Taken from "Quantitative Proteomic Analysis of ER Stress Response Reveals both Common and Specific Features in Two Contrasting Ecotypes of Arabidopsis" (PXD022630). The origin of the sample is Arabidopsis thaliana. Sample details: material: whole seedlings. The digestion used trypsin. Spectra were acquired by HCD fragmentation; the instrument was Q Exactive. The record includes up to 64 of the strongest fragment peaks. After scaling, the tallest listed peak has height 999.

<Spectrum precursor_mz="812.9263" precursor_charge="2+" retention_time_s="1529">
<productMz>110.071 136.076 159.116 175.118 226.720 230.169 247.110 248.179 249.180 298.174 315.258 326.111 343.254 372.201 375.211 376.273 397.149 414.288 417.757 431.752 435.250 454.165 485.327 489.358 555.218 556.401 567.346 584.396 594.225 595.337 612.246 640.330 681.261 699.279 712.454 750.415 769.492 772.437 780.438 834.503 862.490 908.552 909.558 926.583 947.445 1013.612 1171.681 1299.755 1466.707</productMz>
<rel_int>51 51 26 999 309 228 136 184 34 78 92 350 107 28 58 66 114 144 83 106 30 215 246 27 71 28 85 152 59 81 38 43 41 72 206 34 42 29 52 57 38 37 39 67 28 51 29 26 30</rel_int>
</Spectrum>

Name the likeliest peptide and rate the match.
[+229.1629]-IAAVQTLSGTGAC[+47.9847]R [highly likely]

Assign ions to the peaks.
y1 175.118 | cleaved tag 230.169 | a1 315.258 | y2 326.111 | b1 343.254 | y3 397.149 | b2 414.288 | y4 454.165 | b3 485.327 | y5 555.218 | a4 556.401 | b4 584.396 | y6-H2O 594.225 | y6 612.246 | y7-H2O 681.261 | y7 699.279 | b5 712.454 | b7-NH3 909.558 | b7 926.583 | b8 1013.612 | b10 1171.681 | b12 1299.755

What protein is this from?
Aspartate aminotransferase, mitochondrial (ASP1, P46643), residues 125 to 138 (other genes whose proteins hold it: 2).